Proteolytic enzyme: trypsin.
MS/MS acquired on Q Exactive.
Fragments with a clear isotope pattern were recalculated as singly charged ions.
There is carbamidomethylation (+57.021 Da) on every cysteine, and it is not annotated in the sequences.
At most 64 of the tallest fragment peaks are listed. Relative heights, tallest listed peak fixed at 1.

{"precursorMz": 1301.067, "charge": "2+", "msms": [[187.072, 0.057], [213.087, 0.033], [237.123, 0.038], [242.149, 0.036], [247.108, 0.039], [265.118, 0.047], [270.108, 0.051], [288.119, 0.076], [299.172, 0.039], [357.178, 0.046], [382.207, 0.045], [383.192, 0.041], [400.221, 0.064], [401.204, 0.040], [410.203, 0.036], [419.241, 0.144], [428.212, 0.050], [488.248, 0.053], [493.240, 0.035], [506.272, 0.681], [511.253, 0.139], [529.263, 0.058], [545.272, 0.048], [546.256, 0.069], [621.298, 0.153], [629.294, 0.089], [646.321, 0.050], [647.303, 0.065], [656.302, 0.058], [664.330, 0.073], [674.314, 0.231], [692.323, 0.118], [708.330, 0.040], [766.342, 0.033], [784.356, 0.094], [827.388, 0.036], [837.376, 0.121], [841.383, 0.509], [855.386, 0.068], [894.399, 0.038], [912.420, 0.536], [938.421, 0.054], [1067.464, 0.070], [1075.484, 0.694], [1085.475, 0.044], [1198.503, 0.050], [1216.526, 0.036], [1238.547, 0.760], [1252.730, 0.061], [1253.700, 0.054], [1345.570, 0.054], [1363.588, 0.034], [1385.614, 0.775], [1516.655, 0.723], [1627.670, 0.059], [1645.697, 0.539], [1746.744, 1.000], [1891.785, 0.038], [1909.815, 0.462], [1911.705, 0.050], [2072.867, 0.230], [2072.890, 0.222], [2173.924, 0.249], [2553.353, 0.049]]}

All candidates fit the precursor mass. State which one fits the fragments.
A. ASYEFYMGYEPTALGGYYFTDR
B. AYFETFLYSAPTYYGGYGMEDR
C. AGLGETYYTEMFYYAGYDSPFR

Final answer: C, AGLGETYYTEMFYYAGYDSPFR. Count of matched b and y ions: 1 for A, 0 for B and 24 for C.

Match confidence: 99%
Peak assignments:
  187.072 internal GE
  237.123 internal TY-CO
  242.149 b3
  247.108 internal TY-H2O
  265.118 internal TY
  270.108 internal GET-H2O
  288.119 internal GET
  299.172 b4
  357.178 internal GLGE
  400.221 a5
  401.204 internal LGET
  410.203 b5-H2O
  419.241 y3
  428.212 b5
  506.272 y4
  511.253 b6-H2O
  529.263 b6
  621.298 y5
  664.330 a7
  674.314 b7-H2O
  692.323 b7
  784.356 y6
  827.388 a8
  837.376 b8-H2O
  841.383 y7
  855.386 b8
  912.420 y8
  938.421 b9-H2O
  1067.464 b10-H2O
  1075.484 y9
  1085.475 b10
  1198.503 b11-H2O
  1216.526 b11
  1238.547 y10
  1345.570 b12-H2O
  1363.588 b12
  1385.614 y11
  1516.655 y12
  1645.697 y13
  1746.744 y14
  1891.785 y15-H2O
  1909.815 y15
  2072.867 y16
  2173.924 y17